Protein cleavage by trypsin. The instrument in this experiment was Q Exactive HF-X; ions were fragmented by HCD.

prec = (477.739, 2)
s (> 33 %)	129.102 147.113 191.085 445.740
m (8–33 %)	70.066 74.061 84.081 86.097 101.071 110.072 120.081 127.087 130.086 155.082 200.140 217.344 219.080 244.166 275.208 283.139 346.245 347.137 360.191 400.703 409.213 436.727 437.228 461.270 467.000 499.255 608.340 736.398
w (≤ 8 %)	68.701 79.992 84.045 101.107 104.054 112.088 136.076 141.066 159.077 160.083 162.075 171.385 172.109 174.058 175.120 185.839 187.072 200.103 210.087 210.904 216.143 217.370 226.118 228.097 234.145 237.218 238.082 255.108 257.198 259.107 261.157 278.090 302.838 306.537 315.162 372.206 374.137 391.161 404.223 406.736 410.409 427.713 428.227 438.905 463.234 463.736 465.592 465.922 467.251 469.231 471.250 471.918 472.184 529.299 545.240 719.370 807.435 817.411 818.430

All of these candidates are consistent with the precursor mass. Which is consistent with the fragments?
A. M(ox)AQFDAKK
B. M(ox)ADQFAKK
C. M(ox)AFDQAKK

A, sequence M(ox)AQFDAKK. Matches (b and y ions) = 10 for A, 7 for B and 7 for C.

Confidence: 99%
Matched peaks: 84.045: immonium Q-NH3, 84.081: immonium K-NH3, 101.071: immonium Q, 101.107: immonium K, 104.054: immonium M, 120.081: immonium F, 129.102: y(1)-H2O, 130.086: y(1)-NH3, 147.113: y(1), 155.082: b(2)-CH4SO, 191.085: a(2), 219.080: b(2), 257.198: y(2)-H2O, 275.208: y(2), 283.139: b(3)-CH4SO, 346.245: y(3), 347.137: b(3), 360.191: y(6)-NH3++, 391.161: internal QFD, 404.223: y(7)++, 445.740: p-CH4SO++, 461.270: y(4), 608.340: y(5), 719.370: y(6)-NH3, 736.398: y(6), 807.435: y(7)